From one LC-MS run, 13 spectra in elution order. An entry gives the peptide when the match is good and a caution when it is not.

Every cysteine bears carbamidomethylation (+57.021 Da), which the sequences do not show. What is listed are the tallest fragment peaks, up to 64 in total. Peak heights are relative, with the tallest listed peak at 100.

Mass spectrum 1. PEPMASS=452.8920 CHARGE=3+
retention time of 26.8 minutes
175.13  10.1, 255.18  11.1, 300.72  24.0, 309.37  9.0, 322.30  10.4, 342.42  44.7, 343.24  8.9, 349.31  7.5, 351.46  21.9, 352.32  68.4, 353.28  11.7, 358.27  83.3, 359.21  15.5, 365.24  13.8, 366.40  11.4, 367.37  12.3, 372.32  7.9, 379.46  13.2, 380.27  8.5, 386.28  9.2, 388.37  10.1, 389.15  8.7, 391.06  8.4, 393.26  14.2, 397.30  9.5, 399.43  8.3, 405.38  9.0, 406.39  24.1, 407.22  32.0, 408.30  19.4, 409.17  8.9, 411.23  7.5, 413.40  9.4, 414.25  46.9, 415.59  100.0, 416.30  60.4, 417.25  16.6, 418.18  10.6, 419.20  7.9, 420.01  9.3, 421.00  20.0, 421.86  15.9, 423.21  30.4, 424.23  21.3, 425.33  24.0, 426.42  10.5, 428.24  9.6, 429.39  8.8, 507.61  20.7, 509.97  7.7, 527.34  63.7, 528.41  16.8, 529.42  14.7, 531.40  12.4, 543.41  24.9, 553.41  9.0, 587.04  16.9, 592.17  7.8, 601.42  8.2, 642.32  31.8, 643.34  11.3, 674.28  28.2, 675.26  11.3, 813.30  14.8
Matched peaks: 175.13 (y(1)), 300.72 (b(5)++), 349.31 (b(6)-H2O++), 358.27 (b(6)++), 379.46 (y(7)++), 414.25 (y(4)), 415.59 (b(7)++), 527.34 (y(5)), 528.41 (y(5) iso1), 543.41 (b(10)++ or y(10)++), 587.04 (y(11)++), 592.17 (b(11)++), 642.32 (y(6)), 643.34 (y(6) iso1)
Candidate sequences:
1. (fo)-RSGRDDDIAAPR - leaning
2. RS(fo)GRDDDIAAPR - doubtful
Localization is not certain.

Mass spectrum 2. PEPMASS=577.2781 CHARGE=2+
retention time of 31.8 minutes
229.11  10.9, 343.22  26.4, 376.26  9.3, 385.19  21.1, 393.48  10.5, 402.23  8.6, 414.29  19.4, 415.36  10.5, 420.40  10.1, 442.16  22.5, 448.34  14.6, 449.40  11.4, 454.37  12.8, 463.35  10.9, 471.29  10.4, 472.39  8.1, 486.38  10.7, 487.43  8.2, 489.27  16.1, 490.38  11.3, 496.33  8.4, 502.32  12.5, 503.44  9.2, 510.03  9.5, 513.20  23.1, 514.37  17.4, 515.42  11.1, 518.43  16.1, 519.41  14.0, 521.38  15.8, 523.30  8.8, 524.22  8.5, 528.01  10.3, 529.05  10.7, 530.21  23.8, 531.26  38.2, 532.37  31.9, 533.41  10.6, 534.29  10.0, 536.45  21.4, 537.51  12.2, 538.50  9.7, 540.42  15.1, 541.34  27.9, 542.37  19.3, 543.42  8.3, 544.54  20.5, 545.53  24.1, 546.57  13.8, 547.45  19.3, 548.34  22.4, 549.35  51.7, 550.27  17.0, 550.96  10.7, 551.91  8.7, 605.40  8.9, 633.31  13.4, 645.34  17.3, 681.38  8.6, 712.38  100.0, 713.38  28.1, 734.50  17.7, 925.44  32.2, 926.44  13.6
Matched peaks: 229.11 (b(2)), 343.22 (b(3)), 402.23 (y(4)-H2O), 414.29 (a(4)), 420.40 (y(4)), 442.16 (b(4)), 549.35 (y(5)), 550.27 (y(5) iso1), 605.40 (b(5)), 712.38 (y(6)), 713.38 (y(6) iso1), 925.44 (y(8)), 926.44 (y(8) iso1)
Candidate sequences:
1. VENVYT(fo)STGR - tentative
2. VENVYTS(fo)TGR - doubtful
3. VENVYTST(fo)GR - doubtful
Localization is not certain.

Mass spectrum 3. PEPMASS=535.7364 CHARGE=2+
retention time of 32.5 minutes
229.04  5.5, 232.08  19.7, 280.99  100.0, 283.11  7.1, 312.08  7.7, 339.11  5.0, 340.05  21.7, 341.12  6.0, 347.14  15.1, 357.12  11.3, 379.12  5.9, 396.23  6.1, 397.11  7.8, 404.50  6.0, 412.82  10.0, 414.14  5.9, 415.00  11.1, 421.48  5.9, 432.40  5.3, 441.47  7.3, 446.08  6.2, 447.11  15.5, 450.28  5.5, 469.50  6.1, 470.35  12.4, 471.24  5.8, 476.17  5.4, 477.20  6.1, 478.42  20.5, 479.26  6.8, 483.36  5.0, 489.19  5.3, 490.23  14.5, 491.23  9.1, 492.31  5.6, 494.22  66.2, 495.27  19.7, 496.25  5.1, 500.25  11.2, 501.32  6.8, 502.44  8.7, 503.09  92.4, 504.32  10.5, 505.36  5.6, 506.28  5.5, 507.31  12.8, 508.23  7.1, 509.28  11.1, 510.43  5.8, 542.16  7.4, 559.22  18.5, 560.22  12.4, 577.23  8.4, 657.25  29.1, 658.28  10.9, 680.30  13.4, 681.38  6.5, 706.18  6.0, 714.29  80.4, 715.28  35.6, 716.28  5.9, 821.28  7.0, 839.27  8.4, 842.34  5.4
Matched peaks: 229.04 (b(4)), 232.08 (y(2)), 339.11 (b(5)-H2O), 340.05 (b(5)-NH3), 347.14 (y(3)), 357.12 (b(5)), 396.23 (b(6)-H2O), 397.11 (b(6)-NH3), 414.14 (b(6)), 476.17 (y(4)-H2O), 477.20 (y(4)-NH3), 494.22 (y(4)), 495.27 (y(4) iso1), 507.31 (y(10)++), 559.22 (b(7)-H2O), 577.23 (b(7)), 657.25 (y(5)), 658.28 (y(5) iso1), 706.18 (b(8)-H2O), 714.29 (y(6)), 715.28 (y(6) iso1), 821.28 (b(9)-H2O), 839.27 (b(9)), 842.34 (y(7))
Candidate sequences:
1. GGGGQGYFN(deam)GR - confident

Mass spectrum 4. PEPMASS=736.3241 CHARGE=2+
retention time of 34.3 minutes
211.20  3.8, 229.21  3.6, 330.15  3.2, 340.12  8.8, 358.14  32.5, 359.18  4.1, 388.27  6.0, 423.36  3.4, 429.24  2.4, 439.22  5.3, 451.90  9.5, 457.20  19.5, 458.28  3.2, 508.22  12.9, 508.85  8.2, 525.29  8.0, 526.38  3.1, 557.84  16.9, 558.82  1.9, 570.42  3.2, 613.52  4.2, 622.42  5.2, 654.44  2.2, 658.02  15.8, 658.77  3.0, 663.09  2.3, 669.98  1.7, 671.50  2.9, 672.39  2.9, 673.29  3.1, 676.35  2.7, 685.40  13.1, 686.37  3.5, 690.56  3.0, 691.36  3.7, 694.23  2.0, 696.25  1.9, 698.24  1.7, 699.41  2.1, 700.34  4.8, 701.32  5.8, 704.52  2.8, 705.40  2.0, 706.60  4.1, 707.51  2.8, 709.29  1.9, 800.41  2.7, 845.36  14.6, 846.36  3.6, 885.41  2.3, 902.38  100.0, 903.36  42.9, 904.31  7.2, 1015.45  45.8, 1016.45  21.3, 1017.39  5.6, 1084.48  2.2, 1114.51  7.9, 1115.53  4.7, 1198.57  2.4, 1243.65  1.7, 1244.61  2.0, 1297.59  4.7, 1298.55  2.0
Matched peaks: 211.20 (b(2)-H2O), 229.21 (b(2)), 330.15 (a(3)), 340.12 (b(3)-H2O), 358.14 (b(3)), 359.18 (b(3) iso1), 388.27 (y(3)), 423.36 (y(6)++), 429.24 (a(4)), 439.22 (b(4)-H2O), 451.90 (y(7)++), 457.20 (b(4)), 458.28 (b(4) iso1), 508.22 (y(4)-NH3 or y(8)++), 525.29 (y(4)), 526.38 (y(4) iso1), 557.84 (y(9)++), 570.42 (b(5)), 622.42 (y(10)++), 658.02 (y(11)++), 685.40 (y(5)), 686.37 (y(5) iso1), 845.36 (y(6)), 846.36 (y(6) iso1), 885.41 (y(7)-NH3), 902.38 (y(7)), 903.36 (y(7) iso1), 1015.45 (y(8)), 1016.45 (y(8) iso1), 1084.48 (b(9)), 1114.51 (y(9)), 1115.53 (y(9) iso1), 1198.57 (b(10))
Candidate sequences:
1. (ac)-DAEVIGCCHNVR - fairly confident

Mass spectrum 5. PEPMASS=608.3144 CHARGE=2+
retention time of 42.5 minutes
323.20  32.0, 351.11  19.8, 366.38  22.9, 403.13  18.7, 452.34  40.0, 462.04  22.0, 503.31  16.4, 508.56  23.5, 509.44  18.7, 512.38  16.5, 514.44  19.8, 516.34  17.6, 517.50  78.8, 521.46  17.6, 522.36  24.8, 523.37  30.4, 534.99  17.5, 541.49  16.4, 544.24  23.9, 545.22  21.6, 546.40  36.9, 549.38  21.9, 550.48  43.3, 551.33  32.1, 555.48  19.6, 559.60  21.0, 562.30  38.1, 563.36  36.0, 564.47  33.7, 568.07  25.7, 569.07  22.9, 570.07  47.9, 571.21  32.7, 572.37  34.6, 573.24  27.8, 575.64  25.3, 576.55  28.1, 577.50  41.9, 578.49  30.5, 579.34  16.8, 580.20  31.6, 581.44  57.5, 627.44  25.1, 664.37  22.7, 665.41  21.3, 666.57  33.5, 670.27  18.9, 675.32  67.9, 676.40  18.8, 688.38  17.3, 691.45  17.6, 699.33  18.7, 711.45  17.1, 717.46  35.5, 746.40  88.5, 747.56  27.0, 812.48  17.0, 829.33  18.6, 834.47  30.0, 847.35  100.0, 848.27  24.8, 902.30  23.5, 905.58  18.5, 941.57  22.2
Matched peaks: 351.11 (b(4)-H2O), 541.49 (b(6)), 546.40 (y(4)), 670.27 (b(7)), 675.32 (y(5)), 676.40 (y(5) iso1), 746.40 (y(6)), 747.56 (y(6) iso1), 847.35 (y(7)), 848.27 (y(7) iso1)
Candidate sequences:
1. (+26)-AGTLTAEELER - tentative

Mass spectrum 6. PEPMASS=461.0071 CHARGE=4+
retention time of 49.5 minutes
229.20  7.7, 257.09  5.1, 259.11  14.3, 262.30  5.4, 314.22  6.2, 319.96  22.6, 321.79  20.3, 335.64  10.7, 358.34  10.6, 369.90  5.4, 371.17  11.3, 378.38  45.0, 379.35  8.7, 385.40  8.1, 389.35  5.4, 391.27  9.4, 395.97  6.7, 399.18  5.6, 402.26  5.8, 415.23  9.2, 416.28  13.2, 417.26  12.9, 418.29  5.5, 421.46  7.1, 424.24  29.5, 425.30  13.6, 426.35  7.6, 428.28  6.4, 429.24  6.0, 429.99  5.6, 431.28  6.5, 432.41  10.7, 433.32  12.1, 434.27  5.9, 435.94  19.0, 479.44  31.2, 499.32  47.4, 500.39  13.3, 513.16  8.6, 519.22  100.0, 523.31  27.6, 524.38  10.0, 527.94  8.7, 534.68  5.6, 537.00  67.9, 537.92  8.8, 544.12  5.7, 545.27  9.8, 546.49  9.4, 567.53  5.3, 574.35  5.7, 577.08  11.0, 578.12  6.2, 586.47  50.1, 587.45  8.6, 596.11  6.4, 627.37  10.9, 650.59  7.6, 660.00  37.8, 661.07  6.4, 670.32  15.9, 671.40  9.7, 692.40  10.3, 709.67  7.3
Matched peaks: 259.11 (a(2)), 378.38 (y(6)++), 402.26 (y(3)), 424.24 (b(3)), 435.94 (y(7)++), 479.44 (y(8)++), 499.32 (y(4)), 500.39 (y(4) iso1), 519.22 (y(13)+++), 523.31 (b(4)), 524.38 (b(4) iso1), 537.00 (y(9)++), 586.47 (y(10)++), 627.37 (y(5)), 660.00 (y(11)++), 670.32 (b(5))
Candidate sequences:
1. (+26)-LFHVFVDSDKKPQVR - leaning

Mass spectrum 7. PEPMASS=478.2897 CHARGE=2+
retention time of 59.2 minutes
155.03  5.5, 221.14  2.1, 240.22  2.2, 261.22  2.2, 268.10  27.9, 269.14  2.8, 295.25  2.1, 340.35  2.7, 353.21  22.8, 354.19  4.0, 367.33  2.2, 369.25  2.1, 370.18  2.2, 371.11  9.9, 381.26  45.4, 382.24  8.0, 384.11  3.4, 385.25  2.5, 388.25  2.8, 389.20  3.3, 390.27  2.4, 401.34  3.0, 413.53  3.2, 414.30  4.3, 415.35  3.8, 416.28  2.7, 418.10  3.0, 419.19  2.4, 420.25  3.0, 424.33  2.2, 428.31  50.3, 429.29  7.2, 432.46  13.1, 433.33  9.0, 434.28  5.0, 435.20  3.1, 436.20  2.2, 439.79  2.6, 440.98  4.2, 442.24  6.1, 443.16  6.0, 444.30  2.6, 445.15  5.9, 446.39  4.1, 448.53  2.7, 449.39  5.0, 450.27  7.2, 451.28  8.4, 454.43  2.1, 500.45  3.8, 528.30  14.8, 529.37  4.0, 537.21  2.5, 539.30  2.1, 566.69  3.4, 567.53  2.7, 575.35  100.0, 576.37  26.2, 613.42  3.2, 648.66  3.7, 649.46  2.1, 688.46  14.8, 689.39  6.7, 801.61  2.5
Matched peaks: 155.03 (b(2)), 240.22 (a(3)), 268.10 (b(3)), 353.21 (a(4)), 381.26 (b(4)), 382.24 (b(4) iso1), 428.31 (y(4)), 429.29 (y(4) iso1), 528.30 (b(5)), 529.37 (b(5) iso1), 575.35 (y(5)), 576.37 (y(5) iso1), 688.46 (y(6)), 689.39 (y(6) iso1)
Candidate sequences:
1. (+26)-AGLIFPVGR - fairly confident

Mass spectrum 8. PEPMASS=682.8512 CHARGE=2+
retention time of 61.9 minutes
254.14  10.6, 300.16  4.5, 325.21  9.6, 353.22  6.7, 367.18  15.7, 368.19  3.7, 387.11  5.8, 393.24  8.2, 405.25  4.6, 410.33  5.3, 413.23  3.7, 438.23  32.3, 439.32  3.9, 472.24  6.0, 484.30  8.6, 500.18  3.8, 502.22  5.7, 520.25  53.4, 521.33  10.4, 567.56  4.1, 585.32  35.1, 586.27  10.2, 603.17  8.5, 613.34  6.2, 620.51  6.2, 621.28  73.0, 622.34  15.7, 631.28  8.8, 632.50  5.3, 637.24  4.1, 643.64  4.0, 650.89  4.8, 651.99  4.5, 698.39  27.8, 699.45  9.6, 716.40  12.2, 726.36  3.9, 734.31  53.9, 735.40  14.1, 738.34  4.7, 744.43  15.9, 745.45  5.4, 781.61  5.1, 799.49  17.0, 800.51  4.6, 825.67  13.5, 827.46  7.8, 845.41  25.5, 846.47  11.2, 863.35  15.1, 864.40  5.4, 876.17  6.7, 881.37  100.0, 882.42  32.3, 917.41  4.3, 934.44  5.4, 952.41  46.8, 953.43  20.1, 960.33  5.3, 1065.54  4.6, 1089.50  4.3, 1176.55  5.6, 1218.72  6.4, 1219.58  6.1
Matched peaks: 300.16 (b(3)), 387.11 (y(3)-H2O), 405.25 (y(3)), 413.23 (b(4)), 484.30 (b(5)), 502.22 (y(4)-H2O), 520.25 (y(4)), 521.33 (y(4) iso1), 603.17 (y(5)-H2O), 613.34 (b(6)-H2O), 621.28 (y(5)), 622.34 (y(5) iso1), 631.28 (b(6)), 716.40 (a(7) or y(6)-H2O), 726.36 (b(7)-H2O), 734.31 (y(6)), 735.40 (y(6) iso1), 744.43 (b(7)), 745.45 (b(7) iso1), 827.46 (b(8)-H2O), 845.41 (b(8)), 846.47 (b(8) iso1), 863.35 (y(7)-H2O), 881.37 (y(7)), 882.42 (y(7) iso1), 934.44 (y(8)-H2O), 952.41 (y(8)), 953.43 (y(8) iso1), 960.33 (b(9)), 1065.54 (y(9)), 1089.50 (b(10))
Candidate sequences:
1. (fo)-GLTIAFLTDEEK - leaning
2. GLT(fo)IAFLTDEEK - doubtful
Localization is not certain.

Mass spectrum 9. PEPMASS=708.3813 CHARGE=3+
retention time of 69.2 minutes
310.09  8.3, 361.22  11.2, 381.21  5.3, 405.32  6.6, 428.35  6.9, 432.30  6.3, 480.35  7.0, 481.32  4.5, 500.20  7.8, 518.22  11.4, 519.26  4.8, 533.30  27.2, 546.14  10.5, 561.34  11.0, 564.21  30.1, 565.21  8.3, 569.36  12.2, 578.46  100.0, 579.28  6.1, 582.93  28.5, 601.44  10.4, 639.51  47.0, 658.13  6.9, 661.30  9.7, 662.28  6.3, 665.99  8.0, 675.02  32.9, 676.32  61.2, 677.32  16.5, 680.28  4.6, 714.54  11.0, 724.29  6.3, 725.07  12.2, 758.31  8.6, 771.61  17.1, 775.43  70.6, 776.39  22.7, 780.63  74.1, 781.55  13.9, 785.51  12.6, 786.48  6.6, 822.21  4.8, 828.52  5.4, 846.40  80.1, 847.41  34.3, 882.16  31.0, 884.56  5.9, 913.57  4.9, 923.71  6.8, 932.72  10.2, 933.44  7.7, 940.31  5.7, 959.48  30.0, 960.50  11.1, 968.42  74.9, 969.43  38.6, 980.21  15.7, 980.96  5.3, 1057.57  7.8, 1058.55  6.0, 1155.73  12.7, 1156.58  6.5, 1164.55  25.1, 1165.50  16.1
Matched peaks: 361.22 (y(3)), 432.30 (y(4)), 480.35 (y(9)++), 533.30 (b(10)++), 546.14 (b(5)-H2O), 561.34 (y(5)), 564.21 (b(5)), 565.21 (b(5) iso1), 569.36 (y(11)-H2O++), 578.46 (y(11)++), 582.93 (b(11)++), 639.51 (b(12)++), 661.30 (b(6)), 665.99 (b(13)-H2O++), 675.02 (b(13)++), 676.32 (y(6)), 677.32 (y(6) iso1), 724.29 (b(14)++), 758.31 (b(7)), 771.61 (y(15)-H2O++), 775.43 (y(7)), 776.39 (y(7) iso1), 780.63 (y(15)++), 846.40 (y(8)), 847.41 (y(8) iso1), 882.16 (b(17)++), 932.72 (b(18)++), 959.48 (y(9)), 960.50 (y(9) iso1), 968.42 (b(9)), 969.43 (b(9) iso1), 980.21 (b(19)-H2O++), 1155.73 (y(11)), 1156.58 (y(11) iso1), 1164.55 (b(11)), 1165.50 (b(11) iso1)
Candidate sequences:
1. (fo)-FGTTEPPPLPVLAVDEATLK - doubtful
2. FGT(fo)TEPPPLPVLAVDEATLK - doubtful
3. FGTT(fo)EPPPLPVLAVDEATLK - doubtful
Localization is not certain.

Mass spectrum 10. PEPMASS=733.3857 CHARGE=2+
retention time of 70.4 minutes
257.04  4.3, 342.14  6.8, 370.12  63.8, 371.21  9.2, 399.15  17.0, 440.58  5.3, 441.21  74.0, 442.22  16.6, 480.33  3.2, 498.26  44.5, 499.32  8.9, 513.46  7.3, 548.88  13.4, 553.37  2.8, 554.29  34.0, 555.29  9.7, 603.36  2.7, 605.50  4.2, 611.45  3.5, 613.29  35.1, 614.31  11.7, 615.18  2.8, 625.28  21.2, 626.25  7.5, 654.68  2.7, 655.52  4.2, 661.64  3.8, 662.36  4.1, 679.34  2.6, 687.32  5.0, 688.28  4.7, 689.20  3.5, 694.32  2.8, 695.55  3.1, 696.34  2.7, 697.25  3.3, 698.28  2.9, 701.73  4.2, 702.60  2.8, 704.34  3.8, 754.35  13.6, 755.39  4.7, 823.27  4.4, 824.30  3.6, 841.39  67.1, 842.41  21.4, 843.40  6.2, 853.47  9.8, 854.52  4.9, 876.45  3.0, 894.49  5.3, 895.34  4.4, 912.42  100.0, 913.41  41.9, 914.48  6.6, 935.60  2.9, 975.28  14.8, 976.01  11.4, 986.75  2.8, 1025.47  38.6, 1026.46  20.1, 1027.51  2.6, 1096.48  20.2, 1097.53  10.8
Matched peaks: 257.04 (b(2)), 342.14 (a(3)), 370.12 (b(3)), 371.21 (b(3) iso1), 399.15 (y(3)), 441.21 (b(4)), 442.22 (b(4) iso1), 480.33 (y(4)-H2O), 498.26 (y(4)), 499.32 (y(4) iso1), 548.88 (y(10)++), 554.29 (b(5)), 555.29 (b(5) iso1), 605.50 (y(11)++), 613.29 (y(5)), 614.31 (y(5) iso1), 625.28 (b(6)), 626.25 (b(6) iso1), 694.32 (y(6)-H2O), 754.35 (b(7)), 755.39 (b(7) iso1), 841.39 (y(7)), 842.41 (y(7) iso1), 853.47 (b(8)), 854.52 (b(8) iso1), 894.49 (y(8)-H2O), 912.42 (y(8)), 913.41 (y(8) iso1), 1025.47 (y(9)), 1026.46 (y(9) iso1), 1096.48 (y(10)), 1097.53 (y(10) iso1)
Candidate sequences:
1. (fo)-DLLALAEVDVSHR - fairly confident

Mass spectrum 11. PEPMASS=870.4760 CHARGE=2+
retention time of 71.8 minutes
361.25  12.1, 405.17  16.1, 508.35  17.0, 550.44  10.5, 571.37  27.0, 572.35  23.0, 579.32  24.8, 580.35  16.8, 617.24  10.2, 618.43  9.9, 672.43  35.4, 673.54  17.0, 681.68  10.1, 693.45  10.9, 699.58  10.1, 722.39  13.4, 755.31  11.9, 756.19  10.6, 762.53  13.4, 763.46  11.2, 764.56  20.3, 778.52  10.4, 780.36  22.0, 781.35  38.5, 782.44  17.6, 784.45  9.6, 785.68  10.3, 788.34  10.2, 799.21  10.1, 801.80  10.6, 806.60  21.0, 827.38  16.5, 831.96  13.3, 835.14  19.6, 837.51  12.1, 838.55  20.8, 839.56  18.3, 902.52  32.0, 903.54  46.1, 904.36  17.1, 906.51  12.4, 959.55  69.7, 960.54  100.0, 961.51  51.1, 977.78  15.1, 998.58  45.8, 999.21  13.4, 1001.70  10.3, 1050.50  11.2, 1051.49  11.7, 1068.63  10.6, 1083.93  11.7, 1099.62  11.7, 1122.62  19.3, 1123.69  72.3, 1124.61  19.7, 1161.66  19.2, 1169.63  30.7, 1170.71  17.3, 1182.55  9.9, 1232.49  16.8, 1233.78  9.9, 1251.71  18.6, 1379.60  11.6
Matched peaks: 361.25 (y(3)), 508.35 (y(4)), 579.32 (y(5)), 617.24 (b(5)), 780.36 (b(6)), 837.51 (b(7)), 902.52 (y(8)), 906.51 (a(8)), 959.55 (y(9)), 1122.62 (y(10)), 1379.60 (y(12))
Candidate sequences:
1. LVFEQYGPLLAFDVK selected as M+1 - leaning
2. LVFEQ(deam)YGPLLAFDVK - doubtful
Deamidation and a 13C precursor both add about 1 Da.

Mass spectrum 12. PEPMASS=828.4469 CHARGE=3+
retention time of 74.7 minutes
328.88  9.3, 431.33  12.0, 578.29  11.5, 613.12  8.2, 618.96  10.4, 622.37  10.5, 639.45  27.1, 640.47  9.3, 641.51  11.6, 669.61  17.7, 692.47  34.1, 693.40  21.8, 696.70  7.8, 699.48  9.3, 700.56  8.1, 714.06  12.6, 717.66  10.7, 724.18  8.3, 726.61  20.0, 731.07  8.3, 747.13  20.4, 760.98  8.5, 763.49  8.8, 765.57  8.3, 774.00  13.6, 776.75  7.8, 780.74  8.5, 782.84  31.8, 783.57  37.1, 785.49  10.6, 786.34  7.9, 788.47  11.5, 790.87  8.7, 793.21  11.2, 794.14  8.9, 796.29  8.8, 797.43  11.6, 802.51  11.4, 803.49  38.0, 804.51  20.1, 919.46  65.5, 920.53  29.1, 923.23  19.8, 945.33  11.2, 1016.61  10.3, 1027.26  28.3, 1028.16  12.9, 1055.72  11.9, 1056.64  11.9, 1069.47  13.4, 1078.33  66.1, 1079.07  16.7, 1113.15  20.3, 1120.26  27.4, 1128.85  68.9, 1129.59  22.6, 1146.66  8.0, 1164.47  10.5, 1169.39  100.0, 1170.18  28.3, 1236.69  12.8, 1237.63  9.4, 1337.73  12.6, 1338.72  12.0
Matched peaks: 431.33 (y(4)), 578.29 (y(5)), 622.37 (b(6)-NH3), 639.45 (b(6)), 640.47 (b(6) iso1), 669.61 (b(12)++), 692.47 (y(6)), 717.66 (b(13)-H2O++), 726.61 (b(13)++), 782.84 (b(14)++), 802.51 (y(7)-H2O), 803.49 (y(7)-NH3), 804.51 (y(7)-NH3 iso1), 919.46 (y(8)), 920.53 (y(8) iso1), 923.23 (y(16)++), 1027.26 (b(18)++), 1055.72 (b(19)++), 1078.33 (y(19)++), 1128.85 (y(20)++), 1129.59 (y(10)-NH3), 1146.66 (y(10)), 1169.39 (b(21)++), 1337.73 (b(12)), 1338.72 (b(12) iso1)
Candidate sequences:
1. NITPNVT(fo)QLSIQNLVQNFGNIK - doubtful
2. NITPNVTQLS(fo)IQNLVQNFGNIK - doubtful
Localization is not certain.

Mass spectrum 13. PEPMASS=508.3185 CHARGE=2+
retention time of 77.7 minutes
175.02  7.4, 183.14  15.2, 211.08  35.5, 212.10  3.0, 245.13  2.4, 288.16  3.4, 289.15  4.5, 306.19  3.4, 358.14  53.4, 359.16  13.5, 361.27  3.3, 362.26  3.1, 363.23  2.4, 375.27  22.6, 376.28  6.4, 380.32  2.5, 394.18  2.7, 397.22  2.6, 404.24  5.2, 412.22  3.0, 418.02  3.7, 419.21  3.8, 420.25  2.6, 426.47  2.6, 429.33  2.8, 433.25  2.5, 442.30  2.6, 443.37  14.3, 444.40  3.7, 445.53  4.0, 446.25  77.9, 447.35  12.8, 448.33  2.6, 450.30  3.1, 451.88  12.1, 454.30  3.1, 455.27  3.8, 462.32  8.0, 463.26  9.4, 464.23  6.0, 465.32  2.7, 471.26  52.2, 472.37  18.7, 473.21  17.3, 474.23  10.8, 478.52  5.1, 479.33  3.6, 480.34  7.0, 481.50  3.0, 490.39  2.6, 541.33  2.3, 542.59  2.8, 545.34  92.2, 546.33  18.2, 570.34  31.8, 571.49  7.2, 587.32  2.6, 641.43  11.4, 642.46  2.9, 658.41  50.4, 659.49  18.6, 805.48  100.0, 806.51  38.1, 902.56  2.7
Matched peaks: -
Candidate sequences: unidentified

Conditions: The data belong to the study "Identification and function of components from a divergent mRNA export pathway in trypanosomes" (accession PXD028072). Material from Trypanosoma cruzi Dm28c was analysed. Experimental condition: strain: Dm28c; treatment: pull-down bait TcSub2. The proteins had been digested by trypsin. Instrument | LTQ Orbitrap XL ETD. MS2 resolution: low (0.5 m/z tolerance).